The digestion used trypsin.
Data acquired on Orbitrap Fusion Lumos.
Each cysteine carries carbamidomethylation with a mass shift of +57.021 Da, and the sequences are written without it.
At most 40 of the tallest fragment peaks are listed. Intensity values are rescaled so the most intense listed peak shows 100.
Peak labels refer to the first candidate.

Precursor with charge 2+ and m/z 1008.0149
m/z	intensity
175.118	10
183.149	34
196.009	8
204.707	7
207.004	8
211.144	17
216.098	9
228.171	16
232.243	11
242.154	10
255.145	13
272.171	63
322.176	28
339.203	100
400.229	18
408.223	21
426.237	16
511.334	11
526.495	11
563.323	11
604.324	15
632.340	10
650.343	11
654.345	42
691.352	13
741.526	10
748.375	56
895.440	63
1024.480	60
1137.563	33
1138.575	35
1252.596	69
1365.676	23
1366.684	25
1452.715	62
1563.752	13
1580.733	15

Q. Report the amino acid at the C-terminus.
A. It is arginine (R).

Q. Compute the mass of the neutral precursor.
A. 2014.015 Da, i.e. (m/z − 1.00728) × 2.

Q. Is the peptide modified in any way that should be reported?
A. The answer is yes: cyclisation to pyroglutamate on the N-terminus.

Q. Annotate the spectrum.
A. y_1 +R at 175.118 | y_2 +P at 272.171 | y_3 +Q at 400.229 | y_5 +GF at 604.324 | y_6 +S at 691.352 | y_7 +G at 748.375 | y_8 +F at 895.440 | y_9 +E at 1024.480 | y_10 +L at 1137.563 | y_11 +D at 1252.596 | y_12 +L at 1365.676 | y_13 +S at 1452.715 | b_3 +[-17.0265]-QIP at 322.176 | b_5 +LQ at 563.323 | b_6 +S at 650.343 | y_2-NH3 at 255.145 | y_14-NH3 at 1563.752 | b_6-H2O at 632.340 | int IP-CO at 183.149 | int IP at 211.144 | int QS at 216.098 | int PLQ at 339.203 | int PLQS at 426.237 | int PLQSLD at 654.345 | y_10 iso1 at 1138.575 | y_12 iso1 at 1366.684

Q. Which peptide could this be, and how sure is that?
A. [-17.0265]-QIPLQSLDLEFGSGFQPR (0.99)

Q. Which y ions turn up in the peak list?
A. y1, y2, y3, y5, y6, y7, y8, y9, y10, y11, y12 and y13.